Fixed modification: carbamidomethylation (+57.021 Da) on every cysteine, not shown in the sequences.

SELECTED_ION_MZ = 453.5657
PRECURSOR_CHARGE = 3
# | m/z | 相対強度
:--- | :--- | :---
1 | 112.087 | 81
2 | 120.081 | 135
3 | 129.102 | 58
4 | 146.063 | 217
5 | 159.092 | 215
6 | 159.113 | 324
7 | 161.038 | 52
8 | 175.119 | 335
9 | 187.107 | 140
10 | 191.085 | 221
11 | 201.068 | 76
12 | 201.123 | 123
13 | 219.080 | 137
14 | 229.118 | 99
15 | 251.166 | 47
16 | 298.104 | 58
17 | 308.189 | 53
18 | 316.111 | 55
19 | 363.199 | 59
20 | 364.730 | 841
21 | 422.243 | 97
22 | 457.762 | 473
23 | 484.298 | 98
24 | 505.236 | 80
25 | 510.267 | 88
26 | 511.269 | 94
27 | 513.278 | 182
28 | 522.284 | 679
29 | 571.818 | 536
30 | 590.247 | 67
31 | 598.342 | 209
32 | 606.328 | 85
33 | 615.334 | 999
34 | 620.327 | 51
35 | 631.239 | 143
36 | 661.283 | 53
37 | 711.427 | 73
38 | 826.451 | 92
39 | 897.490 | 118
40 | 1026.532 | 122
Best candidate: M[+15.9949]S[-18.0106]VEADINGLRR
Conf.: strong, 90%
Modified residues: oxidation on M1 and dehydration on S2
Bond coverage: 9 of 11
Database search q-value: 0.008
Observed mass: 1357.675 Da
Ion assignments:
175.119  y1 +R
251.166  y4++ +GLR
308.189  y5++ +N
364.730  y6++ +I
422.243  y7++ +D
457.762  y8++ +A
522.284  y9++ +E
571.818  y10++ +V
606.328  y11++ +S[-18.0106]
631.239  b6
484.298  y4-NH3
598.342  y5-NH3
711.427  y6-NH3
826.451  y7-NH3
897.490  y8-NH3
1026.532  y9-NH3
513.278  y9-H2O++
201.123  internal VE-CO
229.118  internal VE
112.087  immonium R-NH3

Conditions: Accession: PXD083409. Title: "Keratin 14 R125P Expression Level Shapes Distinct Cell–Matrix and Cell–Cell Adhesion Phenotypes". Material from Homo sapiens was analysed. The sample: material: integrin adhesion complexes from keratinocytes; time: 72 h culture; extract: DTBP-crosslinked integrin adhesion complex isolation, in-gel trypsin digestion. Peptides were produced with trypsin as the protease. Acquisition was done on Q Exactive HF.